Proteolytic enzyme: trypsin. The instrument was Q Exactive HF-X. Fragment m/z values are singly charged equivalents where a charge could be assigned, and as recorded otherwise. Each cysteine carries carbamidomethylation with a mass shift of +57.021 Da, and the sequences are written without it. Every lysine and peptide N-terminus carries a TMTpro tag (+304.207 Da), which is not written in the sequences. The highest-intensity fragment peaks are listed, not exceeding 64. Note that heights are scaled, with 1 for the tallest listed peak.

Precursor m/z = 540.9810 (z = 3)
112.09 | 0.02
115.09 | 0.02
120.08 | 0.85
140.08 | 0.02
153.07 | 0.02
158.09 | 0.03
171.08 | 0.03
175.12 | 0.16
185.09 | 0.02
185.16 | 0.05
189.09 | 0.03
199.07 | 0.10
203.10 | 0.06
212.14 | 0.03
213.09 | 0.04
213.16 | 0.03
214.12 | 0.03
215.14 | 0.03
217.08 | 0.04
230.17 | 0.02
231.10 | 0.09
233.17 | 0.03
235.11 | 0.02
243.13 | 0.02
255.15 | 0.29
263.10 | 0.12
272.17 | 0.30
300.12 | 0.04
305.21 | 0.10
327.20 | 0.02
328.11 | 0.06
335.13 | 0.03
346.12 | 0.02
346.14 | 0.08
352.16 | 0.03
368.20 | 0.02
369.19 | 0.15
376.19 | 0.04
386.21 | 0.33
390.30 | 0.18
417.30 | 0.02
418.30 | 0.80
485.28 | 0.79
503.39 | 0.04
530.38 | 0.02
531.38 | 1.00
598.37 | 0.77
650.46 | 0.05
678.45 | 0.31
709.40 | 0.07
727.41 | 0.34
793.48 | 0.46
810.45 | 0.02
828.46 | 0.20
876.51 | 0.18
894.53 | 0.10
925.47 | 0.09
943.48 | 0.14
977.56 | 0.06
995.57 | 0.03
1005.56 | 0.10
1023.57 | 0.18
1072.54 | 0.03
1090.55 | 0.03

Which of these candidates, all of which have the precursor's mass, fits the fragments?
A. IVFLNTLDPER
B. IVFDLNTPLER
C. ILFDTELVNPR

C, namely ILFDTELVNPR.

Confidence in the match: very high, 99%
Fragment matches:
112.09 → imm R-NH3
120.08 → imm F
158.09 → y1-NH3
175.12 → y1
185.16 → internal-LV-CO
189.09 → internal-DT-CO
199.07 → internal-DT-H2O
203.10 → internal-TE-CO
213.09 → internal-TE-H2O
213.16 → internal-LV
214.12 → internal-VN
215.14 → internal-EL-CO
217.08 → internal-DT
231.10 → internal-TE
235.11 → internal-FD-CO
243.13 → internal-EL
255.15 → y2-NH3
263.10 → internal-FD
272.17 → y2
305.21 → cleaved tag
327.20 → internal-LVN
328.11 → internal-DTE-H2O
346.12 → internal-DTE
368.20 → y3-H2O
369.19 → y3-NH3
376.19 → internal-LFD
386.21 → y3
390.30 → a1
418.30 → b1
485.28 → y4
503.39 → a2
531.38 → b2
598.37 → y5
650.46 → a3
678.45 → b3
709.40 → y6-H2O
727.41 → y6
793.48 → b4
810.45 → y7-H2O
828.46 → y7
876.51 → b5-H2O
894.53 → b5
925.47 → y8-H2O
943.48 → y8
995.57 → a6
1005.56 → b6-H2O
1023.57 → b6
1072.54 → y9-H2O
1090.55 → y9